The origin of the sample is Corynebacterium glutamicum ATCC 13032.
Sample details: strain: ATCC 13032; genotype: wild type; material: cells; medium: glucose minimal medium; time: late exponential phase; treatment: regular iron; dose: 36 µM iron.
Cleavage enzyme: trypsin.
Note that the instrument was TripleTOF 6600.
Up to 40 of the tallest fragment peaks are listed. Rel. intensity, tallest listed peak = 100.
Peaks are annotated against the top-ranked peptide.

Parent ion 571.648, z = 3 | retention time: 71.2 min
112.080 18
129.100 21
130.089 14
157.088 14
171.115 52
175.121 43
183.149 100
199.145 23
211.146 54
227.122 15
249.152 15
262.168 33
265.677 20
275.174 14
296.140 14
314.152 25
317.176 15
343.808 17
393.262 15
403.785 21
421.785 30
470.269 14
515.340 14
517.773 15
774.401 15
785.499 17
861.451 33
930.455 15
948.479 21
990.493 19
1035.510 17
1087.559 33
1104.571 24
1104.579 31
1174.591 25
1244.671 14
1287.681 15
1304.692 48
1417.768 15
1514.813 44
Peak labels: 171.115 [a2], 175.121 [y1], 470.269 [int EALR], 515.340 [y4], 861.451 [y7-NH3], 990.493 [y8-NH3], 1087.559 [y9-NH3], 1104.579 [y9], 1174.591 [y10-NH3], 1287.681 [y11-NH3], 1304.692 [y11], 1417.768 [y12], 1514.813 [y13]
Top candidate: TPPIISPESFEALRR (90%)
PTMs: none | Theoretical neutral mass: 1711.9257 Da | Share of listed intensity explained: 39% | Backbone bonds with an ion: 6 of 14 | Source protein: Cgl0159-like domain-containing protein (Cgl0159, Q8NTZ2) | Organism: Corynebacterium glutamicum